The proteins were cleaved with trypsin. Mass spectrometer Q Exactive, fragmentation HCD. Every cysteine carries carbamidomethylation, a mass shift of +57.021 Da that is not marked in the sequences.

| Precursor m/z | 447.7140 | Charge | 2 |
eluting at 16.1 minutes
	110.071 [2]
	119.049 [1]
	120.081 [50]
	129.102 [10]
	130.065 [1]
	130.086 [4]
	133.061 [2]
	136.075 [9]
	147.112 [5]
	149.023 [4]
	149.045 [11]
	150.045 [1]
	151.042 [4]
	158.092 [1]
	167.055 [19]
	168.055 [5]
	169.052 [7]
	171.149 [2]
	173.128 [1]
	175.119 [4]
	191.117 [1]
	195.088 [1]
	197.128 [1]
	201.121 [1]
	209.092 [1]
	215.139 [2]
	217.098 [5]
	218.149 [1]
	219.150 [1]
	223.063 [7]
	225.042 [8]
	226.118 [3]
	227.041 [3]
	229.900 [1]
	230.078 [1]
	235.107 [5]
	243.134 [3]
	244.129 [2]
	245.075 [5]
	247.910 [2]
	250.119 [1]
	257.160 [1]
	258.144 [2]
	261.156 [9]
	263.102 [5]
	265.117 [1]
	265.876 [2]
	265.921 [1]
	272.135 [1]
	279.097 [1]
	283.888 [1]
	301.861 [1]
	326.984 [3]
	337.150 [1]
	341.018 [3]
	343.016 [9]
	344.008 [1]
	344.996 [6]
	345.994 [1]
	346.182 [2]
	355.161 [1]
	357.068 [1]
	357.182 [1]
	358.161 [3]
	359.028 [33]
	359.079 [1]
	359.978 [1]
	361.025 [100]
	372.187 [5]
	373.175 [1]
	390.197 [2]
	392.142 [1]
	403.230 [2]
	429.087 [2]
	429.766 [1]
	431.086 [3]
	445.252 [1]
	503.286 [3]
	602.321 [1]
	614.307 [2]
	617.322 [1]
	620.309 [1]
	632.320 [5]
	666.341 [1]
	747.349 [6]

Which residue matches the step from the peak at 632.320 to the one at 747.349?
Measured gap 115.029 versus residue mass 115.027: a match to aspartate (D).

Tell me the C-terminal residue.
Lysine, K.

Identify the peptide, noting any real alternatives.
FDELENK
Confidence: firm, 99%

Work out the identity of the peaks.
imm F (120.081), y1-H2O (129.102), y1-NH3 (130.086), y1 (147.112), a2 (235.107), y2-NH3 (244.129), y2 (261.156), b2 (263.102), internal DEL (358.161), y3-H2O (372.187), y3-NH3 (373.175), y3 (390.197), b3 (392.142), y4 (503.286), y5-H2O (614.307), y5 (632.320), y6 (747.349)

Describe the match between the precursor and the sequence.
Using the theoretical m/z of 447.7138, one obtains an error of +0.4 ppm.

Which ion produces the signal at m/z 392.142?
m/z 392.142 is due to b3, that is, the first 3 residues (FDE), charge 1+.